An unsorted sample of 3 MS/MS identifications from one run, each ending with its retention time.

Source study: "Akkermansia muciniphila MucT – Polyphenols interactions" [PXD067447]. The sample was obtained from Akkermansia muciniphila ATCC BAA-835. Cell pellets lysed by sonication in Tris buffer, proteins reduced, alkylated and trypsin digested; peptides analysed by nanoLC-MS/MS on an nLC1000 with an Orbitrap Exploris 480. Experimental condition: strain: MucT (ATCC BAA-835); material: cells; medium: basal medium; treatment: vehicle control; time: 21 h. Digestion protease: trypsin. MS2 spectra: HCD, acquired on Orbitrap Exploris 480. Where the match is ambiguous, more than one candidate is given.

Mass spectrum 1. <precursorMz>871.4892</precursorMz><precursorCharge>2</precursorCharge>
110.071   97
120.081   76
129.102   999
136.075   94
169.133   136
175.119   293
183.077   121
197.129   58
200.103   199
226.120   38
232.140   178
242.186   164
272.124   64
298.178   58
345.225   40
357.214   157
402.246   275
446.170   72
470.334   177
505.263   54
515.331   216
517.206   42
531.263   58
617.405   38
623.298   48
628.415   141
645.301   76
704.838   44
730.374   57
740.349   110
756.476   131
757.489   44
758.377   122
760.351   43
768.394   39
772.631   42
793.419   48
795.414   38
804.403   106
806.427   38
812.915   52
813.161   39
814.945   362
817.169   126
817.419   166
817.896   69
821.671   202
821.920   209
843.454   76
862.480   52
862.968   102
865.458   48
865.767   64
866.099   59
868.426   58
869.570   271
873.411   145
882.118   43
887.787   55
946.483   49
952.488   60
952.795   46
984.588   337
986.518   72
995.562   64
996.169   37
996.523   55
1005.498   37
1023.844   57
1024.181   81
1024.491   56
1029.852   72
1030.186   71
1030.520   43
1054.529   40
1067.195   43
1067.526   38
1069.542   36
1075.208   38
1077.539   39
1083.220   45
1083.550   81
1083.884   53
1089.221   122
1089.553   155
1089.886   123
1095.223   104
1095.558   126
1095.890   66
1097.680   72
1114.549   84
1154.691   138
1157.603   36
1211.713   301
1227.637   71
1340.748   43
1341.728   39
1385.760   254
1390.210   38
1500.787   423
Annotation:
- y(1), 175.119
- y(2), 232.140
- y(3), 345.225
- y(4), 402.246
- y(5), 515.331
- y(6), 628.415
- y(7), 756.476
- y(8), 869.570
- y(9), 984.588
- y(10), 1097.680
- y(11), 1154.691
- y(12), 1211.713
- y(13), 1385.760
- y(14), 1500.787
- y(15)++, 814.945
- b(2), 242.186
- b(3), 357.214
- b(4), 531.263
- b(6), 645.301
- b(7), 758.377
- b(8), 873.411
- b(10), 1114.549
- b(11), 1227.637
- y(15)-NH3++, 806.427
- p-H2O++, 862.480
- p-NH3++, 862.968
Potential peptides:
1) IKDC(pam)GGIDLQILGIGR (probable)
Retention time: 36.6 min

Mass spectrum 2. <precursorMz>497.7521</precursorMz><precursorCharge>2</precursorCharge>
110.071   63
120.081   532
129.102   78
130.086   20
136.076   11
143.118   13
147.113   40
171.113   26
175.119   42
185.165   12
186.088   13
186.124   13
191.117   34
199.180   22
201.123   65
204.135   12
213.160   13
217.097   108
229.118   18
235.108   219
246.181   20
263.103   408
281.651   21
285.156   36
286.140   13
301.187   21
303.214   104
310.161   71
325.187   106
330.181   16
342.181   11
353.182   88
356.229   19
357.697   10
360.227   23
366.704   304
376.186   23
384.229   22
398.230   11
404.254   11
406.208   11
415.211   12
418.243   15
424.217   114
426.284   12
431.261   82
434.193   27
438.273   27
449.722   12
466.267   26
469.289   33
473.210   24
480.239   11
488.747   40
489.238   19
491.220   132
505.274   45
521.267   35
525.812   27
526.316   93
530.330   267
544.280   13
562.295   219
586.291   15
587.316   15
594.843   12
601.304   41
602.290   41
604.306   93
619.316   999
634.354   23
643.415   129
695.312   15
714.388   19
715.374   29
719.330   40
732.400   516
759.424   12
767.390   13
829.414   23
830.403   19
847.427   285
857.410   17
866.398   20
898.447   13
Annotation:
- y(1), 147.113
- y(2), 303.214
- y(3), 418.243
- y(4), 505.274
- y(5), 562.295
- y(5)++, 281.651
- y(6), 619.316
- y(6)++, 310.161
- y(7), 732.400
- y(7)++, 366.704
- y(8), 847.427
- y(8)++, 424.217
- b(2), 263.103
- b(3), 376.186
- y(1)-H2O, 129.102
- y(1)-NH3, 130.086
- y(5)-H2O, 544.280
- y(6)-H2O, 601.304
- y(6)-NH3, 602.290
- y(7)-H2O, 714.388
- y(7)-NH3, 715.374
- y(7)-H2O++, 357.697
- y(8)-H2O, 829.414
- y(8)-NH3, 830.403
- y(8)-H2O++, 415.211
- a(2), 235.108
- p-H2O++, 488.747
- p-NH3++, 489.238
- int. LG-CO, 143.118
- int. LG, 171.113
- int. DL-CO, 201.123
- int. DL, 229.118
- int. DLG, 286.140
- Imm-F, 120.081
Potential peptides:
1) FDLGGSDRK (secure)
Retention time: 22.3 min

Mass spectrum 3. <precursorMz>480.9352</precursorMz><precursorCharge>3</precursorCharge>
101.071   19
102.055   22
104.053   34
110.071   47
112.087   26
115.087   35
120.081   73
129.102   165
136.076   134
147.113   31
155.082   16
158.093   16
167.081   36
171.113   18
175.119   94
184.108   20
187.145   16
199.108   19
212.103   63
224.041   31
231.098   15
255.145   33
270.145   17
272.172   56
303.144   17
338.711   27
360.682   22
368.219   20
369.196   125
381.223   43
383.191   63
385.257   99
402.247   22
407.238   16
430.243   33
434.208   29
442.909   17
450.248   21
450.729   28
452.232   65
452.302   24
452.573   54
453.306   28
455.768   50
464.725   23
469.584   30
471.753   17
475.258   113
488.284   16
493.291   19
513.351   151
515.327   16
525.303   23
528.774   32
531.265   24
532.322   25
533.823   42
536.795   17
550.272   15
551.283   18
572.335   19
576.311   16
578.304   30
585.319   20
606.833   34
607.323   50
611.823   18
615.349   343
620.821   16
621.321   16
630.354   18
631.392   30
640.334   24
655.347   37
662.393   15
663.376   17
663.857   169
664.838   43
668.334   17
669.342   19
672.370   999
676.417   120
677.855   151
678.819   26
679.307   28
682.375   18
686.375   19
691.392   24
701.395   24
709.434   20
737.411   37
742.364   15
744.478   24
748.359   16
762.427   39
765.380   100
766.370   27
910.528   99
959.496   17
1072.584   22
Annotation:
- y(1), 175.119
- y(2), 272.172
- y(3), 385.257
- y(4), 513.351
- y(5), 676.417
- y(5)++, 338.711
- y(6)++, 407.238
- y(7), 910.528
- y(7)++, 455.768
- y(8)++, 533.823
- y(9)++, 615.349
- y(10)++, 672.370
- b(2), 212.103
- b(4), 531.265
- b(6), 765.380
- b(6)++, 383.191
- b(7)++, 464.725
- b(8)++, 528.774
- b(9)++, 585.319
- y(1)-NH3, 158.093
- y(2)-NH3, 255.145
- y(8)-NH3++, 525.303
- y(9)-NH3++, 606.833
- y(10)-NH3++, 663.857
- b(6)-NH3, 748.359
- b(9)-H2O++, 576.311
- a(2), 184.108
- p-NH3+++, 475.258
- Imm-H, 110.071
- Imm-R-NH3, 112.087
- Imm-Y, 136.076
Potential peptides:
1) PNYRPHYKLPR (secure)
Retention time: 19.2 min